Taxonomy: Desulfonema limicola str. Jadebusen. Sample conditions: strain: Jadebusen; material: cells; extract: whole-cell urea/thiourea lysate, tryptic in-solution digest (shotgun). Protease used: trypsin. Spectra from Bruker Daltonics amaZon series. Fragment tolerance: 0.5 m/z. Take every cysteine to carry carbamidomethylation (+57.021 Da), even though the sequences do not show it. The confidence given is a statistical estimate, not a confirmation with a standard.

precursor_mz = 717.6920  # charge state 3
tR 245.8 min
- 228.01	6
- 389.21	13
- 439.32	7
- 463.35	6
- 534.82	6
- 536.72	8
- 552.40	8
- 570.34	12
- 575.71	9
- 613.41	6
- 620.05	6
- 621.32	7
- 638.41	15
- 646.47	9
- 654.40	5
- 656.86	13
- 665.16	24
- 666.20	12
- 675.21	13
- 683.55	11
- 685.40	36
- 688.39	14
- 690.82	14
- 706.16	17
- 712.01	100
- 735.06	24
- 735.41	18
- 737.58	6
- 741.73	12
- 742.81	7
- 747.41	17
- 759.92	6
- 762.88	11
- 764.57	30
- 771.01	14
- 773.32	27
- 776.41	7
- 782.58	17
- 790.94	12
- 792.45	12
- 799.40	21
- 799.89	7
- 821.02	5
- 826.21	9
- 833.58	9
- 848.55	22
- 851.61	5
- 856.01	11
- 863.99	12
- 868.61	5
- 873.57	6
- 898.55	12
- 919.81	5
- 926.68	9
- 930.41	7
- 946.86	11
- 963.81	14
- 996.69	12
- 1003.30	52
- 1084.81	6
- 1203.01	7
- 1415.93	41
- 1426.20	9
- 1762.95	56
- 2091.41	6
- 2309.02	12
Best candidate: EVDILIVGGGMAACGTAFEIK
Certainty: 90%
Chemical formula: C94H155N23O30S2
Theoretical neutral mass: 2150.0752 Da
Precursor mass error: -9.7 ppm
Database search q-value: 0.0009
Protein match: AprA (aprA, A6YCU1)
Residues: 23-43
Precursor neutral mass: 2150.054 Da
Order not shown by the fragments: E1-L5, G9-M11, C14-T16, A17-F18
Labelled peaks:
389.21 → y3 +EIK
463.35 → y8++
996.69 → y9 +A
656.86 → y13++
685.40 → y14++ +G
735.06 → y15++ +V
570.34 → b5
683.55 → b6 +I
782.58 → b7 +V
1084.81 → b11
773.32 → b16++
1762.95 → b18 +AF
946.86 → b19++ +E
1003.30 → b20++ +I
747.41 → y7-H2O
439.32 → b4-H2O
552.40 → b5-H2O
799.40 → b17-H2O++
868.61 → a9
712.01 → precursor-H2O+++